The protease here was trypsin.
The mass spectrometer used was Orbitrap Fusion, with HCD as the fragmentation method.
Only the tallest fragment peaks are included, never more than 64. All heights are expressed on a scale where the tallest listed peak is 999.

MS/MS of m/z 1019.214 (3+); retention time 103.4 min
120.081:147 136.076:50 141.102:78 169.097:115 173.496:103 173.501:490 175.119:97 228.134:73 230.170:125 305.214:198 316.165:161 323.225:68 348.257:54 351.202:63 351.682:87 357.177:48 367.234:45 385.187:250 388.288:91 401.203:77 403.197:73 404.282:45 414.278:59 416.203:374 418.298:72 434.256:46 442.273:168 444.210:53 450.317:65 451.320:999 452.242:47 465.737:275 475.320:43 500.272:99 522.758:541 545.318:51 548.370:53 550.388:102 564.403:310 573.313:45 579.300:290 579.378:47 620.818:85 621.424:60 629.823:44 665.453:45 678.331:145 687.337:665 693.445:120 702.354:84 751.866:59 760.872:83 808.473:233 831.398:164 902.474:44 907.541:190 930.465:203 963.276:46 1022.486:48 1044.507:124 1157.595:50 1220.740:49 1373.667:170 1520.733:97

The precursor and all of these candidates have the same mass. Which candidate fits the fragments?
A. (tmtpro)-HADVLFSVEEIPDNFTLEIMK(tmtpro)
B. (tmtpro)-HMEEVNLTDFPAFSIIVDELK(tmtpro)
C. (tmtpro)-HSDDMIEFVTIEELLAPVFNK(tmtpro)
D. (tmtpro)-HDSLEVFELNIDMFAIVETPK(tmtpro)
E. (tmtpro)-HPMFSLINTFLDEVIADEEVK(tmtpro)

B

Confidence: secure, 99%
Fragment matches: 120.081 [imm. F], 141.102 [int(PA-CO)], 169.097 [int(PA)], 228.134 [int(NL)], 305.214 [tag ion], 316.165 [int(FPA)], 351.682 [b3++], 403.197 [int(PAFS)], 414.278 [a1], 416.203 [b4++], 442.273 [b1], 444.210 [int(NLTD)], 451.320 [y1], 465.737 [b5++], 522.758 [b6++], 545.318 [a2], 564.403 [y2], 573.313 [b2], 579.300 [b7++], 620.818 [b8-H2O++], 629.823 [b8++], 678.331 [b9-H2O++], 687.337 [b9++], 693.445 [y3], 702.354 [b3], 751.866 [b10-H2O++], 760.872 [b10++], 808.473 [y4], 831.398 [b4], 902.474 [a5], 907.541 [y5], 930.465 [b5], 1044.507 [b6], 1157.595 [b7], 1220.740 [y8], 1373.667 [b9], 1520.733 [b10]